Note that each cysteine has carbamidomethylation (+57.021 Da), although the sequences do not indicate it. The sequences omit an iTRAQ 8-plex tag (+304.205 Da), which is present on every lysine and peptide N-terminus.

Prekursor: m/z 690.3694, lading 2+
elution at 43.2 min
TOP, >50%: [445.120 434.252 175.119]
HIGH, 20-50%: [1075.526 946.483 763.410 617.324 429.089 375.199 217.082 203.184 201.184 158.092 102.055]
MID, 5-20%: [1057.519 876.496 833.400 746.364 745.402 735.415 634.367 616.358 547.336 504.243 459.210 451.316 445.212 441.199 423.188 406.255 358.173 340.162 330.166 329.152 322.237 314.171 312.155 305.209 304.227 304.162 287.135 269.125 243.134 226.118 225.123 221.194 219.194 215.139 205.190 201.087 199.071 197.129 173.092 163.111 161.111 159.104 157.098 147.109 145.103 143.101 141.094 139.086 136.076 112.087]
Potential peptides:
  ELSELEAER, 0.99
Molecular formula: C51[13C]7H98N15[15N]O22 | Precursor error: -0.3 ppm | Matched intensity: 49% | Backbone bonds with an ion: 8 of 8 | Source protein: Coiled-coil domain containing 88C (Ccdc88c, A0A8I5ZTX2) | Residues: 792-800 | Precursor neutral mass: 1378.724 Da | Residues whose order the peaks leave open: none
Peak labels: 102.055 = imm E, 112.087 = imm R-NH3, 158.092 = y1-NH3, 175.119 = y1, 287.135 = y2-NH3, 304.162 = y2, 305.209 = cleaved tag, 312.155 = int LSE-H2O, 314.171 = int LEA, 330.166 = int LSE, 358.173 = y3-NH3, 375.199 = y3, 406.255 = a1, 434.252 = b1, 459.210 = int SELE, 504.243 = y4, 547.336 = b2, 616.358 = b3-H2O, 617.324 = y5, 634.367 = b3, 735.415 = a4, 745.402 = b4-H2O, 746.364 = y6, 763.410 = b4, 833.400 = y7, 876.496 = b5, 946.483 = y8

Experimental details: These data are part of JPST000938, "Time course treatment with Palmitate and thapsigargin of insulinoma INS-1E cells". Species sampled: Rattus rattus. Proteins were subjected to digestion with trypsin. For these measurements the instrument was LTQ Orbitrap Velos and fragmentation was done by HCD.